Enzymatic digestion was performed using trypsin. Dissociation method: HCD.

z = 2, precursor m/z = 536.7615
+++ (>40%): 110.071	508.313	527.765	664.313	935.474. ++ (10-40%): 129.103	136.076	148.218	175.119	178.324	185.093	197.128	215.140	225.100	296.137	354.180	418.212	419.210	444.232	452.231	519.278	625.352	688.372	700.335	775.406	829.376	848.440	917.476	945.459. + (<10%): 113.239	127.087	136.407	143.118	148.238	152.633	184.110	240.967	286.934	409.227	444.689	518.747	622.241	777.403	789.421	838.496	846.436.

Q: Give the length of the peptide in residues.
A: The peptide is 9 residues long.

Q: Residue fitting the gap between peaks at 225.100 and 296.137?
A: They sit 71.037 apart, and that matches alanine (A) (residue mass 71.037).

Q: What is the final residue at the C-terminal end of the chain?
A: Arginine, i.e. R.

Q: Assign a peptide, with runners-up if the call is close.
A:
1. HSAIPDNYR, firm, 99%

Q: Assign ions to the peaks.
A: 175.119 is y1; 452.231 is y3; 664.313 is y5; 777.403 is y6; 848.440 is y7; 935.474 is y8; 225.100 is b2; 296.137 is b3; 409.227 is b4; 917.476 is y8-H2O; 527.765 is p-H2O++; 110.071 is immonium H; 136.076 is immonium Y

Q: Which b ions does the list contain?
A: b2, b3 and b4.

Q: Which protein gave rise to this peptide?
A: FGENESH: predicted gene_3.195 protein (FGENESH: predicted gene_3.195, A0A0K3CAJ1, Rhodotorula toruloides), residues 5 to 13.

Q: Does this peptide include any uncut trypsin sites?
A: Zero.

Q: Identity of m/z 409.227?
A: The signal at m/z 409.227 is annotated b4: the first 4 residues (HSAI), charge 1+.